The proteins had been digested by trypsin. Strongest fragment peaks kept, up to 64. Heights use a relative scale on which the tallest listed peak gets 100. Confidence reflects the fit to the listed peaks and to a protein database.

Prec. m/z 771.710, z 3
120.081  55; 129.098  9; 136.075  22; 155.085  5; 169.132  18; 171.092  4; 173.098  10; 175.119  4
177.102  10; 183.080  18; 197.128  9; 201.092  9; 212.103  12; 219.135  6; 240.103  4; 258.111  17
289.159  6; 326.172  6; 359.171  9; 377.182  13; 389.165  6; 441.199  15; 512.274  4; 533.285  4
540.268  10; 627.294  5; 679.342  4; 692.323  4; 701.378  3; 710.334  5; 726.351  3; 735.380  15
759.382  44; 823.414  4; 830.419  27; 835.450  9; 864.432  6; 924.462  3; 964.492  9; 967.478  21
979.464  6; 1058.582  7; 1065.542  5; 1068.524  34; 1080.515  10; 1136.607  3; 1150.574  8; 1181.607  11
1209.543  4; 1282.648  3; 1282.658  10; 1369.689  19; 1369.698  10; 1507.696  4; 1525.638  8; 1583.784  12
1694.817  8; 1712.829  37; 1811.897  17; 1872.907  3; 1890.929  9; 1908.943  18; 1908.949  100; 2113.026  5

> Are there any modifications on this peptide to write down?
None.

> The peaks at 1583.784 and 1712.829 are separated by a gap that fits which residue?
The residue matching the gap of 129.045 is glutamate (E), residue mass 129.043.

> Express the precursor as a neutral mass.
The expression (m/z − 1.00728) × 3 evaluates to 2312.108 Da.

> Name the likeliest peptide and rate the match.
EAGFPVEDVSTITHAPEMLGGR, 0.99

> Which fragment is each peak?
175.12 y1 +R | 289.16 y3 +GG | 533.29 y5 +ML | 759.38 y7 +PE | 830.42 y8 +A | 967.48 y9 +H | 1068.52 y10 +T | 1181.61 y11 +I | 1282.66 y12 +T | 1369.69 y13 +S | 1583.78 y15 +DV | 1712.83 y16 +E | 1811.90 y17 +V | 1908.95 y18 +P | 2113.03 y20 +GF | 258.11 b3 +EAG | 1694.82 y16-H2O | 1890.93 y18-H2O | 169.13 int(PV-CO) | 197.13 int(PV) | 326.17 int(PVE) | 441.20 int(PVED) | 540.27 int(PVEDV) | 627.29 int(PVEDVS) | 120.08 imm(F)

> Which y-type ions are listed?
y1, y3, y5, y7, y8, y9, y10, y11, y12, y13, y15, y16, y17, y18 and y20.

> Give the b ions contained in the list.
b3.

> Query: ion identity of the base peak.
The ion observed at m/z 1908.949 is y18. It represents the last 18 residues (PVEDVSTITHAPEMLGGR), charge 1+.

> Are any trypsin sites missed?
Missed cleavages: none.